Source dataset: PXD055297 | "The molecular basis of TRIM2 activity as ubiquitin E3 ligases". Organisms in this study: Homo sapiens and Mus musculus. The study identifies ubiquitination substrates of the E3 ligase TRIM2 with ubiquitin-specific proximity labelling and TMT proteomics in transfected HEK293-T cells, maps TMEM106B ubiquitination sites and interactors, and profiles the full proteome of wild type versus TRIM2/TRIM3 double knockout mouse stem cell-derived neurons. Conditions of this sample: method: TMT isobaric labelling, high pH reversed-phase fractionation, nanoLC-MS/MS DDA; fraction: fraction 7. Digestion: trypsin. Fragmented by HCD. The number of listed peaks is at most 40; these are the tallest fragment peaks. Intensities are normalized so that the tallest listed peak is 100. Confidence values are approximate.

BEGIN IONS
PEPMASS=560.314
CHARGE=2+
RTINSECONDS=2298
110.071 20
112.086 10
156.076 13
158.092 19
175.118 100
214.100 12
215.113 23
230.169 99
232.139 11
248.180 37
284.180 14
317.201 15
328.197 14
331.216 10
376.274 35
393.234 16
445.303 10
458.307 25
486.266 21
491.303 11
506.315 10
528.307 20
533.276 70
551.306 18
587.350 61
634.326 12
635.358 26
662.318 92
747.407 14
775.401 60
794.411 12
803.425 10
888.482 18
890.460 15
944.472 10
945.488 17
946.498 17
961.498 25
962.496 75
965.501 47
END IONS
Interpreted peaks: y1 175.118, y2 232.139, y4 458.307, y5 587.350, y7 803.425, b1 317.201, b3 533.276, b4 662.318, b5 775.401, b6 888.482, y1-NH3 158.092, y2-NH3 215.113, y3-NH3 328.197, a4 634.326, a5 747.407, p-H2O^2 551.306, imm R-NH3 112.086, intact tag 230.169
Interpretation: [+229.1629]-STDEILGR
Chance of being right: 0.99
Mods: a TMT 6/10/11-plex tag on the N-terminus | Monoisotopic mass: 1118.6134 Da | Share of listed intensity explained: 59% | Bonds covered: 6 of 7 | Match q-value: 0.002 | Measured neutral mass: 1118.613 Da | Peptide ends: one end was not made by the enzyme